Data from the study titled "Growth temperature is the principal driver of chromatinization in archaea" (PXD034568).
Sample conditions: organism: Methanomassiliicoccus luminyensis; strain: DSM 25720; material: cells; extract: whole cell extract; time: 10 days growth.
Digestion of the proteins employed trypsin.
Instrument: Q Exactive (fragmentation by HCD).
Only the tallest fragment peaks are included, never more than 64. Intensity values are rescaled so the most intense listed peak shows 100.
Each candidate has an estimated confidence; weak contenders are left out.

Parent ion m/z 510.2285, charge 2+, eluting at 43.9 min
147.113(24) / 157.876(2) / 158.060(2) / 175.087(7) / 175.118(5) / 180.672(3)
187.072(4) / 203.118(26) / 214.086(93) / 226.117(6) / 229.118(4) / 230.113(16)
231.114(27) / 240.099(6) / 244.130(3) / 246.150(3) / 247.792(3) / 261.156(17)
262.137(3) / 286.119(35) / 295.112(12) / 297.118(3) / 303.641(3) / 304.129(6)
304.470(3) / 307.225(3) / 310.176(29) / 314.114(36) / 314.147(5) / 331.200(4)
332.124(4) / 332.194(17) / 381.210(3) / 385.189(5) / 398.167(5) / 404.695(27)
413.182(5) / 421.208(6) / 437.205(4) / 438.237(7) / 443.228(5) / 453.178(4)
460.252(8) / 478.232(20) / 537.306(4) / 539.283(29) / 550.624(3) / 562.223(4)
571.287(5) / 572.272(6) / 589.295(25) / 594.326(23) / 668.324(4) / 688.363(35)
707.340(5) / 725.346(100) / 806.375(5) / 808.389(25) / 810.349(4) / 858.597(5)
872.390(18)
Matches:
1. FM[Oxidation]GETQYK (confidence 99%)
Molecular formula: C45H66N10O15S | Precursor mass error: -0.5 ppm | Share of listed intensity explained: 38% | Cleavages seen: 7 of 7 | Neutral mass: 1018.442 Da
Identified fragments:
147.113 y1
231.114 b2-64
295.112 b2
310.176 y2
421.208 y3-17
438.237 y3
478.232 parent-64(2+)
539.283 y4
668.324 y5
707.340 y6-18
725.346 y6
808.389 y7-64
872.390 y7